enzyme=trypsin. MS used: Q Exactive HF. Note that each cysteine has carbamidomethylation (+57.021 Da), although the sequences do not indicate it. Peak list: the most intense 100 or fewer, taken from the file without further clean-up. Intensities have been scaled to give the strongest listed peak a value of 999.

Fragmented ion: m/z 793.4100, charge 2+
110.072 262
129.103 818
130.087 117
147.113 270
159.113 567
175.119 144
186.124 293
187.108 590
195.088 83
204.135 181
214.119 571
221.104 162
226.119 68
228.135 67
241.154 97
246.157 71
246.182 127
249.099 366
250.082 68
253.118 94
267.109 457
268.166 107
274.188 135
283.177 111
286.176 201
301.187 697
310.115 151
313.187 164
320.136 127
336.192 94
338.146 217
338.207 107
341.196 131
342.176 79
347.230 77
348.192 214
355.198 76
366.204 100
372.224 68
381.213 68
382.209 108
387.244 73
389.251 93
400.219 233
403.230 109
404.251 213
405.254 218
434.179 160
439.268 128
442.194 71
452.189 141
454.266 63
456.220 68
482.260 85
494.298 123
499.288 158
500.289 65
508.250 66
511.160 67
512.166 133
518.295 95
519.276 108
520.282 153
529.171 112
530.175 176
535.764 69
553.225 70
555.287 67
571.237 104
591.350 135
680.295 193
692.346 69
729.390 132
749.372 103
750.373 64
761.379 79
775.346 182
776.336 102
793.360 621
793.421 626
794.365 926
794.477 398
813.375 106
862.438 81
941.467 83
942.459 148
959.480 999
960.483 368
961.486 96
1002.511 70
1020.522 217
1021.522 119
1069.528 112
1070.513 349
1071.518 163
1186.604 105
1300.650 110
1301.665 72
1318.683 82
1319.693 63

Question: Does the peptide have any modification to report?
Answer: Modifications to report: none.

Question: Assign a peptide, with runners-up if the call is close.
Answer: SVVNVQPTNEENKK, probability 99%

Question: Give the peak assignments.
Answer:
147.113	y1
389.251	y3
518.295	y4
761.379	y6
959.480	y8
1186.604	y10
1300.650	y11
187.108	b2
286.176	b3
400.219	b4
499.288	b5
129.103	y1-H2O
130.087	y1-NH3
372.224	y3-NH3
941.467	y8-H2O
942.459	y8-NH3
1069.528	y9-H2O
1070.513	y9-NH3
535.764	y9-NH3++
268.166	b3-H2O
382.209	b4-H2O
482.260	b5-NH3
159.113	a2
313.187	int VVN
342.176	int NVQ
442.194	int PTNE
571.237	int PTNEE
500.289	b5 M+1
960.483	y8 M+1
961.486	y8 M+2
1071.518	y9-NH3 M+1
1301.665	y11 M+1

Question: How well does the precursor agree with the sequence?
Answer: The theoretical value, m/z 793.4127, yields a relative error of -3.3 ppm.

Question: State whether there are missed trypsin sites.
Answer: 1 missed, following K13.